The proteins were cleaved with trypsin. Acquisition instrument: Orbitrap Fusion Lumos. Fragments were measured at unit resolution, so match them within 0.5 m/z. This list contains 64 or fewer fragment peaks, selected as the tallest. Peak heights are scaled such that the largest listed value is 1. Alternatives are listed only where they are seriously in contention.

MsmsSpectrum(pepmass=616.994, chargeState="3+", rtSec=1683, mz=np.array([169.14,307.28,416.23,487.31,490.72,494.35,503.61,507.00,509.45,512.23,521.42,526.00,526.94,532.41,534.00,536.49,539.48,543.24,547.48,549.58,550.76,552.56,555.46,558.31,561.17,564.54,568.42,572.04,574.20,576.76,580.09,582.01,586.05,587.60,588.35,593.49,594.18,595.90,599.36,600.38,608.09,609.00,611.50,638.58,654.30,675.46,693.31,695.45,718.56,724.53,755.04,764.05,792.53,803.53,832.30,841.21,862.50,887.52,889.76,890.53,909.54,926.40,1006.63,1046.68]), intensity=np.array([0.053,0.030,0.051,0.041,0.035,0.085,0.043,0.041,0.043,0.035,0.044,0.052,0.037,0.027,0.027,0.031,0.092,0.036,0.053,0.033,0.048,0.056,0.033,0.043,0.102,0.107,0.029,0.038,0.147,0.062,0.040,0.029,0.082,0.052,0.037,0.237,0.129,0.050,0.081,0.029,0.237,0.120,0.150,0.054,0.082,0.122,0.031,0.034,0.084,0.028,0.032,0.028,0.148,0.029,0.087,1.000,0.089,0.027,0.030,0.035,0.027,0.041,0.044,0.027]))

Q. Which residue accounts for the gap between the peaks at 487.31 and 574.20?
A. A difference of 86.89 is observed; it matches serine (S), residue mass 87.03.

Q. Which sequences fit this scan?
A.
#1 APPPARGGSAPSKTSAPSGR (0.99)

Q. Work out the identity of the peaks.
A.
b2 169.14
y5 487.31
y10(2+) 494.35
y18(3+) 561.17
y12-H2O(2+) 564.54
y6 574.20
b14(2+) 638.58
y7 675.46
y17(2+) 792.53
y8 803.53
y18(2+) 841.21
b10 862.50
y9 890.53
b12 1046.68

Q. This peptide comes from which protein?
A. Microtubule-associated protein 1S (MAP1S, A0ABM5ELQ9), residues 1139 to 1158.